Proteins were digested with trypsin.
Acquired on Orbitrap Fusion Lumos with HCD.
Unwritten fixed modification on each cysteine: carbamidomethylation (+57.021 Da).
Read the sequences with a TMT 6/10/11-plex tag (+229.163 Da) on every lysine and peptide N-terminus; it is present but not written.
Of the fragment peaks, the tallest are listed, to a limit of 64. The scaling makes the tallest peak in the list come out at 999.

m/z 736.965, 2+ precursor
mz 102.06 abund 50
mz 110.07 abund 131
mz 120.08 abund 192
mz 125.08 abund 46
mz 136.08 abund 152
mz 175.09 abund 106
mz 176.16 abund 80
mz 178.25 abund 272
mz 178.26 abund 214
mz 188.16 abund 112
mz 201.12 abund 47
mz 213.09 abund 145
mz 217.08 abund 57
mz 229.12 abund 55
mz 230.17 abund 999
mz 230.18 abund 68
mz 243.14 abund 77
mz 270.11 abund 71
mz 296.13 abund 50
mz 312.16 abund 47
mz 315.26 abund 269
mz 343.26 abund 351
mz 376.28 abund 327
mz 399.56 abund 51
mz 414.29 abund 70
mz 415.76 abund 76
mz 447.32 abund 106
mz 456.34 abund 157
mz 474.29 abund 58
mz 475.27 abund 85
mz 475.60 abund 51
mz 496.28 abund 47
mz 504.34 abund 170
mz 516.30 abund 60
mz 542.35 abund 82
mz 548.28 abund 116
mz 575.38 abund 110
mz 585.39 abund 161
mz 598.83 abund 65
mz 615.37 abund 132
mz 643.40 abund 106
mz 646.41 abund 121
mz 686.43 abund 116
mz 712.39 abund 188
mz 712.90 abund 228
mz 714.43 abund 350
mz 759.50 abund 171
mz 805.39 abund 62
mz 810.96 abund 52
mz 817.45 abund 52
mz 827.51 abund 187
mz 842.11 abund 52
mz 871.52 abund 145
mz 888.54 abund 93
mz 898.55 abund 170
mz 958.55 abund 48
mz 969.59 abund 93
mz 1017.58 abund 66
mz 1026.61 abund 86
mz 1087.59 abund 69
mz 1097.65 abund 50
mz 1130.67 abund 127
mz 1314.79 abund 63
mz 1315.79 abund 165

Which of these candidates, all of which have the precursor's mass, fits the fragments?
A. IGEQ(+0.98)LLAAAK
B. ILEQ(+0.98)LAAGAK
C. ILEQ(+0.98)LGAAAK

Pick B, ILEQ(+0.98)LAAGAK. Per candidate, the matched b and y ions number 6 for A, 18 for B and 14 for C.

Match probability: 0.99
Peak annotations: imm. E at 102.06 | cleaved tag at 230.17 | a1 at 315.26 | b1 at 343.26 | y1 at 376.28 | y2 at 447.32 | b2 at 456.34 | y3 at 504.34 | y4 at 575.38 | b3 at 585.39 | y5 at 646.41 | a4 at 686.43 | b4 at 714.43 | y6 at 759.50 | b5 at 827.51 | y7-NH3 at 871.52 | y7 at 888.54 | b6 at 898.55 | b7 at 969.59 | y8 at 1017.58 | b8 at 1026.61 | b9 at 1097.65 | y9 at 1130.67